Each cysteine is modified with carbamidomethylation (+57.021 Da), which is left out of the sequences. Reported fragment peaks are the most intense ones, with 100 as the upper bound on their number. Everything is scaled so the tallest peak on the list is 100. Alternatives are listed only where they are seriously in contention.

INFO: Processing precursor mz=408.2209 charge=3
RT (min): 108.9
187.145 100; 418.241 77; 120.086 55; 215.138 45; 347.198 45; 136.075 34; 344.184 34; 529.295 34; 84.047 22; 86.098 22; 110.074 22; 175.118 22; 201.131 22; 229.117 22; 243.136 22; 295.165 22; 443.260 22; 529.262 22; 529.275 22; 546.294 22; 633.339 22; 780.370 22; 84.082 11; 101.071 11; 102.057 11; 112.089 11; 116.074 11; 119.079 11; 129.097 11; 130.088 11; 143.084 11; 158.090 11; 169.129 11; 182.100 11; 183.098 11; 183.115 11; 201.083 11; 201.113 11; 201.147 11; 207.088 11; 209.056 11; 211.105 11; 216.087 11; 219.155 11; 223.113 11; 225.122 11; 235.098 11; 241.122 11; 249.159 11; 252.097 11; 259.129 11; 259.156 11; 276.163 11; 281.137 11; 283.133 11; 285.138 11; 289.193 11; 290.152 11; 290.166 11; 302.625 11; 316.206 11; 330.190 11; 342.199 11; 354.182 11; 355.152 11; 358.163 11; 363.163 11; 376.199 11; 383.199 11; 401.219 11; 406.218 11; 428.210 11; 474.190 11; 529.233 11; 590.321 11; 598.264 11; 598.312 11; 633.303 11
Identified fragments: 175.12 is y1 | 276.16 is y2 | 347.20 is y3 | 418.24 is y4 | 546.29 is y5 | 633.34 is y6 | 780.37 is y7 | 215.14 is b2 | 344.18 is b3 | 443.26 is b4 | 590.32 is b5 | 158.09 is y1-NH3 | 330.19 is y3-NH3 | 401.22 is y4-NH3 | 201.11 is y4-NH3++ | 529.28 is y5-NH3 | 187.15 is a2 | 342.20 is int. IEV | 363.16 is int. FSQ | 84.05 is E-H2O immonium | 86.10 is L/I immonium | 101.07 is Q immonium | 102.06 is E immonium | 112.09 is R-NH3 immonium
Peptide: TIEVFSQAATR [99%]
Modifications: none | Error: +4.5 ppm | Explained intensity: 44% | Backbone bonds with an ion: 9 of 10 | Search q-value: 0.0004 | Precursor neutral mass: 1221.641 Da | Order not fixed by the main ion series: T1-I2

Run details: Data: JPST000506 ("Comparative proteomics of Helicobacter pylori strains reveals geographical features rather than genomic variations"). The sample: organism: Helicobacter pylori. The protease here was trypsin.